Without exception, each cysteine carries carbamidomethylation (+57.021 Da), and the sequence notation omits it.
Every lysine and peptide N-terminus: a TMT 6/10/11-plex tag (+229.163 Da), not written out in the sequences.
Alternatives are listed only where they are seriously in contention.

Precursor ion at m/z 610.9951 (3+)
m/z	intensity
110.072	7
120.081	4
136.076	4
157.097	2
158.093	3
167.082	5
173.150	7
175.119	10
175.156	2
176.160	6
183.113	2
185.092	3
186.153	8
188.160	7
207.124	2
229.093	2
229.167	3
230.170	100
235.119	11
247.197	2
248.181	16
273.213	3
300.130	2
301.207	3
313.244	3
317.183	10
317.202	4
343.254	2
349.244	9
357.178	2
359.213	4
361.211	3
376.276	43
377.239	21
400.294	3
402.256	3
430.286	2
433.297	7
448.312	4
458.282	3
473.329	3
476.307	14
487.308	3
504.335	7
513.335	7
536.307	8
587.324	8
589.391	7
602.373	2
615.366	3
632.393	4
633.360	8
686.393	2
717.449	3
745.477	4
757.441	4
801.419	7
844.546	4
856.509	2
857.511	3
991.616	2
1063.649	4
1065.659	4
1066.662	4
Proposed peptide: EVEVDPSVNPCK (99%)
Modified residues: only the fixed ones
Formula: C73[13C]8H133N17[15N]2O26S
Theoretical neutral mass: 1829.9599 Da
Error: +2.0 ppm
Bond coverage: 8 of 11
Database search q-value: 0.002
Observed mass: 1829.963 Da
Peak annotations:
whole tag 230.170
y3++ 317.183
b1 359.213
y1 376.276
a2 430.286
b2 458.282
y2 536.307
b3 587.324
y3 633.360
b4 686.393
b5 801.419

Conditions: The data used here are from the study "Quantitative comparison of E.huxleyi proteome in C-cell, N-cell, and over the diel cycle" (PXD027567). The sample comes from Emiliania huxleyi. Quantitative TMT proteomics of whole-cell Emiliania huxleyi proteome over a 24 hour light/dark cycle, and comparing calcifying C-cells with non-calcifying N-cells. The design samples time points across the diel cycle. Cleavage enzyme: trypsin. Mass spectrometer: Q Exactive HF. Fragmentation method: HCD.